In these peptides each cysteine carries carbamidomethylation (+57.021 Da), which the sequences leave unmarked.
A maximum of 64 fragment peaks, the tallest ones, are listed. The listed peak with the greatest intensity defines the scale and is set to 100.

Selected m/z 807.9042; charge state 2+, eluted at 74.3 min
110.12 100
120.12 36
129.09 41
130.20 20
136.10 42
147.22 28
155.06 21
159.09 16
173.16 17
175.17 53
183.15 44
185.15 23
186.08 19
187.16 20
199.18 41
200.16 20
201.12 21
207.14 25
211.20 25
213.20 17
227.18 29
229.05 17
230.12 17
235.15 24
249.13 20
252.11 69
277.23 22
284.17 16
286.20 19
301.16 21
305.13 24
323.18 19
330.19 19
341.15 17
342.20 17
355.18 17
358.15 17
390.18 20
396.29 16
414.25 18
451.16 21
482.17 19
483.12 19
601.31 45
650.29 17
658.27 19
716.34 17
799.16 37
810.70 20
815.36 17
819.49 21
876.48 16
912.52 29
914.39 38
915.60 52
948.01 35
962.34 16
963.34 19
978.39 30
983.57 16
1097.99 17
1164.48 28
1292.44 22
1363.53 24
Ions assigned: 136.10 = immonium Y | 159.09 = immonium W | 175.17 = y1 | 235.15 = b2-NH3 | 252.11 = b2 | 305.13 = b3-H2O | 323.18 = b3 | 358.15 = y3-NH3 | 451.16 = b5 | 601.31 = y5 | 716.34 = y6 | 799.16 = prec-H2O 2+ | 815.36 = y7 | 978.39 = y8 | 1164.48 = y9 | 1292.44 = y11 | 1363.53 = y12
Candidate: HNAGAWYVDLLAER
Conf.: 99%
PTMs: none
Monoisotopic mass: 1613.7950 Da
Explained intensity: 30%
Bonds covered: 8 of 13
Measured neutral mass: 1613.794 Da
Residues whose order the peaks leave open: H1-N2, G4-A5, L10-E13

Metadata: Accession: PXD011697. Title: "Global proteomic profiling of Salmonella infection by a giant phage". organism=Salmonella phage SPN3US. The sample was digested using trypsin. Source instrument: Orbitrap Fusion Lumos. Low-resolution MS/MS; allow 0.5 m/z on fragment masses.